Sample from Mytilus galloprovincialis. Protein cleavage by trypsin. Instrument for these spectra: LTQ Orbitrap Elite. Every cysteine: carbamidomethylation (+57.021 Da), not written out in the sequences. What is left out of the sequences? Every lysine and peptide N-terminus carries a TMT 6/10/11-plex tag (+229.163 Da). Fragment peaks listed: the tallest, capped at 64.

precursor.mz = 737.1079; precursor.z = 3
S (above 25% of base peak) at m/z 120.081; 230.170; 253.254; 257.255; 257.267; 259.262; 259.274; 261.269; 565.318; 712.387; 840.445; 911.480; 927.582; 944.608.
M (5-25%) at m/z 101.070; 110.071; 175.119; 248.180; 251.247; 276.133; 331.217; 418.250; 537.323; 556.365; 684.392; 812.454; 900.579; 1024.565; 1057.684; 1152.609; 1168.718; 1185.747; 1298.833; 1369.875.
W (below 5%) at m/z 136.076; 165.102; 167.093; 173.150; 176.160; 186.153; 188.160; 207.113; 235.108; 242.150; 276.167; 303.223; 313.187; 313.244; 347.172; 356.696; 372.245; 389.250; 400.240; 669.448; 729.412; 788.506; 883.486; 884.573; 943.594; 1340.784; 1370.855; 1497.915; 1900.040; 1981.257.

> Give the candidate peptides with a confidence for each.
TSFFQALQIPTKITR
Reliability: 99%

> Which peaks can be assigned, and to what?
101.070 Imm-Q | 120.081 Imm-F | 175.119 y1 | 207.113 internal SF-CO | 230.170 whole tag | 235.108 internal SF | 242.150 internal LQ | 276.133 internal FQ | 276.167 y2 | 303.223 a1 | 313.187 internal QAL | 331.217 b1 | 347.172 internal FQA | 389.250 y3 | 400.240 b2-H2O | 418.250 b2 | 537.323 a3 | 556.365 internal PTK | 565.318 b3 | 669.448 internal IPTK | 684.392 a4 | 712.387 b4 | 812.454 a5 | 840.445 b5 | 883.486 a6 | 911.480 b6 | 927.582 y6-NH3 | 944.608 y6 | 1024.565 b7 | 1057.684 y7 | 1168.718 y8-NH3 | 1185.747 y8 | 1298.833 y9 | 1369.875 y10 | 1497.915 y11

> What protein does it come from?
60S acidic ribosomal protein P0 (p0, B6ZCB2), residues 135 to 149; the same sequence is also encoded elsewhere (other genes: 1).

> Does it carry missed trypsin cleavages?
Yes, 1: after K12.

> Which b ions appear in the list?
b1, b2, b3, b4, b5, b6 and b7.

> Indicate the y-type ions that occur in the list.
y1, y2, y3, y6, y7, y8, y9, y10 and y11.